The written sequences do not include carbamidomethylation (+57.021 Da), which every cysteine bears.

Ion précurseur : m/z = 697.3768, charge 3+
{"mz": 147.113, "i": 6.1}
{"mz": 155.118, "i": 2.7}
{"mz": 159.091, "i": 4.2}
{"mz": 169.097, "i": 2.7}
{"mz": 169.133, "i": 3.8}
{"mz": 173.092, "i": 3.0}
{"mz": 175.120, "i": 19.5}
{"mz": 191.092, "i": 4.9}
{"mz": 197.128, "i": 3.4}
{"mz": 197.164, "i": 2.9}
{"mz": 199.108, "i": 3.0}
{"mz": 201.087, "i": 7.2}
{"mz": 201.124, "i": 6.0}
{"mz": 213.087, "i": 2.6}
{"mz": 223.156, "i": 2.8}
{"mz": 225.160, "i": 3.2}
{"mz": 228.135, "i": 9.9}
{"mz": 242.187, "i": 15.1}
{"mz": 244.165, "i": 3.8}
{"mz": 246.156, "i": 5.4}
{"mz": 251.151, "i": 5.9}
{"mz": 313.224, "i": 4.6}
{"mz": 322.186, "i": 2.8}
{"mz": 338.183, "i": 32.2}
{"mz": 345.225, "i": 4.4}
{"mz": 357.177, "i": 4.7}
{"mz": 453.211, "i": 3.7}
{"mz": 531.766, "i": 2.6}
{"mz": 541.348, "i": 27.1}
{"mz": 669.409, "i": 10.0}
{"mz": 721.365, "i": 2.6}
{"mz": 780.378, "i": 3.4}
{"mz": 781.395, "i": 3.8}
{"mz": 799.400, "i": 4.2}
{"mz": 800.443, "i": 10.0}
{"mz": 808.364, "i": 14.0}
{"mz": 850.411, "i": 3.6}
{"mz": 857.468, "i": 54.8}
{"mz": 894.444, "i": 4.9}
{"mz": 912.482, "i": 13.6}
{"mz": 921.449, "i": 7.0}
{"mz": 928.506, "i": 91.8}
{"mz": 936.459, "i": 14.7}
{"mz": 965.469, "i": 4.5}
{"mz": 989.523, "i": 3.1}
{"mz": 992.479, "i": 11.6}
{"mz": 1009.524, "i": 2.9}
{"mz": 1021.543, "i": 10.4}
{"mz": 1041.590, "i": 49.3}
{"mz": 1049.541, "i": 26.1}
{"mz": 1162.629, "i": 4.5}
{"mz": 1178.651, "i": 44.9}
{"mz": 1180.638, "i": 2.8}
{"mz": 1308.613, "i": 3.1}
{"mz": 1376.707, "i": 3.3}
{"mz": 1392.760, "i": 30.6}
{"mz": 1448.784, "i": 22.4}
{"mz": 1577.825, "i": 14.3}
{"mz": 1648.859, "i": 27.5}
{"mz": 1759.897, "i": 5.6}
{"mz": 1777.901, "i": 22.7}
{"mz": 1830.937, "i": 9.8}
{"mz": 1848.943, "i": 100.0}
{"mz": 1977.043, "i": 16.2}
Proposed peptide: LKAEAEGGGVHLAGMQPVVAR [0.99]
Modifications: none
Calculated mass: 2089.1102 Da
Bond coverage: 16 of 20
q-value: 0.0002
Species: Streptomyces rimosus
Measured neutral mass: 2089.109 Da
Assigned peaks:
{"mz": 147.113, "i": 6.1} (?)
{"mz": 155.118, "i": 2.7} (?)
{"mz": 159.091, "i": 4.2} (?)
{"mz": 169.097, "i": 2.7} (?)
{"mz": 169.133, "i": 3.8} (internal-PV-CO)
{"mz": 173.092, "i": 3.0} (internal-AE-CO)
{"mz": 175.120, "i": 19.5} (y1)
{"mz": 191.092, "i": 4.9} (?)
{"mz": 197.128, "i": 3.4} (internal-PV)
{"mz": 197.164, "i": 2.9} (?)
{"mz": 199.108, "i": 3.0} (?)
{"mz": 201.087, "i": 7.2} (internal-AE)
{"mz": 201.124, "i": 6.0} (?)
{"mz": 213.087, "i": 2.6} (?)
{"mz": 223.156, "i": 2.8} (internal-HL-CO)
{"mz": 225.160, "i": 3.2} (b2-NH3)
{"mz": 228.135, "i": 9.9} (?)
{"mz": 242.187, "i": 15.1} (b2)
{"mz": 244.165, "i": 3.8} (?)
{"mz": 246.156, "i": 5.4} (y2)
{"mz": 251.151, "i": 5.9} (internal-HL)
{"mz": 313.224, "i": 4.6} (b3)
{"mz": 322.186, "i": 2.8} (internal-HLA)
{"mz": 338.183, "i": 32.2} (?)
{"mz": 345.225, "i": 4.4} (y3)
{"mz": 357.177, "i": 4.7} (?)
{"mz": 453.211, "i": 3.7} (?)
{"mz": 531.766, "i": 2.6} (?)
{"mz": 541.348, "i": 27.1} (y5)
{"mz": 669.409, "i": 10.0} (y6)
{"mz": 721.365, "i": 2.6} (?)
{"mz": 780.378, "i": 3.4} (?)
{"mz": 781.395, "i": 3.8} (?)
{"mz": 799.400, "i": 4.2} (?)
{"mz": 800.443, "i": 10.0} (y7)
{"mz": 808.364, "i": 14.0} (?)
{"mz": 850.411, "i": 3.6} (?)
{"mz": 857.468, "i": 54.8} (y8)
{"mz": 894.444, "i": 4.9} (?)
{"mz": 912.482, "i": 13.6} (b10)
{"mz": 921.449, "i": 7.0} (?)
{"mz": 928.506, "i": 91.8} (y9)
{"mz": 936.459, "i": 14.7} (?)
{"mz": 965.469, "i": 4.5} (?)
{"mz": 989.523, "i": 3.1} (?)
{"mz": 992.479, "i": 11.6} (?)
{"mz": 1009.524, "i": 2.9} (?)
{"mz": 1021.543, "i": 10.4} (a11)
{"mz": 1041.590, "i": 49.3} (y10)
{"mz": 1049.541, "i": 26.1} (b11)
{"mz": 1162.629, "i": 4.5} (b12)
{"mz": 1178.651, "i": 44.9} (y11)
{"mz": 1180.638, "i": 2.8} (?)
{"mz": 1308.613, "i": 3.1} (?)
{"mz": 1376.707, "i": 3.3} (?)
{"mz": 1392.760, "i": 30.6} (?)
{"mz": 1448.784, "i": 22.4} (y15)
{"mz": 1577.825, "i": 14.3} (y16)
{"mz": 1648.859, "i": 27.5} (y17)
{"mz": 1759.897, "i": 5.6} (y18-H2O)
{"mz": 1777.901, "i": 22.7} (y18)
{"mz": 1830.937, "i": 9.8} (y19-H2O)
{"mz": 1848.943, "i": 100.0} (y19)
{"mz": 1977.043, "i": 16.2} (y20)

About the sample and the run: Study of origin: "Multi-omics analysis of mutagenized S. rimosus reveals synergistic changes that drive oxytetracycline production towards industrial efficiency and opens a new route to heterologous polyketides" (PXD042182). Species of origin: Streptomyces rimosus subsp. rimosus. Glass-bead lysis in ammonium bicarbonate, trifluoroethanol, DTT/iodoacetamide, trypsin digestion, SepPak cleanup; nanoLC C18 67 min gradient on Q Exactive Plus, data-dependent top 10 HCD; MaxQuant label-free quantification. The sample: material: cells. The sample was digested using trypsin. Fragment peaks have been charge-reduced to 1+ wherever their charge could be determined.